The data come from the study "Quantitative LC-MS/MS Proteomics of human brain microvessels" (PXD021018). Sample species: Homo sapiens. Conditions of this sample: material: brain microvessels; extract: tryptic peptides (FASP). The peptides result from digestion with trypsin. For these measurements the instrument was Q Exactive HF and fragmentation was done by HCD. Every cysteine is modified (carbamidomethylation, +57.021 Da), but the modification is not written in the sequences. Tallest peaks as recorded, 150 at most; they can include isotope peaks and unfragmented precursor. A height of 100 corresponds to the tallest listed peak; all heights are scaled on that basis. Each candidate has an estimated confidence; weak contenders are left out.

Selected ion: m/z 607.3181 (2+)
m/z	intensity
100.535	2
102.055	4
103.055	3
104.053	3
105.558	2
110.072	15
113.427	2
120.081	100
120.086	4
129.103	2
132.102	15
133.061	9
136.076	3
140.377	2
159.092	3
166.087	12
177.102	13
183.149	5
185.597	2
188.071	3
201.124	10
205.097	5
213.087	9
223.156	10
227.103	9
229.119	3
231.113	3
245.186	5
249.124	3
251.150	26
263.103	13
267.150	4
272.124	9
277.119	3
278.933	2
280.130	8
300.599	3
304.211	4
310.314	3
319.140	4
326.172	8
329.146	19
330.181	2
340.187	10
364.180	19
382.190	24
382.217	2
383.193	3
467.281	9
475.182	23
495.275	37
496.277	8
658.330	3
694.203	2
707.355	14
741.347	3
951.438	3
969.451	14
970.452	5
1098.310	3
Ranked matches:
1. HLMLPDFDLL	99%
Modified residues: none; Molecular formula: C57H88N12O15S; Theoretical neutral mass: 1212.6213 Da; Share of listed intensity explained: 68%; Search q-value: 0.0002; From protein: X-ray repair cross-complementing protein 5 (XRCC5, P13010); Location: 82-91; Organism: Homo sapiens; Precursor neutral mass: 1212.622 Da; Specificity: one end was not made by the enzyme
Annotation: 104.053 immonium M | 110.072 immonium H | 120.081 immonium F | 132.102 y1+ | 201.124 internal DL-CO | 213.087 internal PD | 223.156 a2+ | 229.119 internal DL | 245.186 y2+ | 251.150 b2+ | 263.103 internal DF | 326.172 internal LPD | 364.180 b3-H2O+ | 382.190 b3+ | 383.193 b3+ isotope | 467.281 a4+ | 475.182 internal PDFD | 495.275 b4+ | 496.277 b4+ isotope | 707.355 b6+ | 951.438 b8-H2O+ | 969.451 b8+ | 970.452 b8+ isotope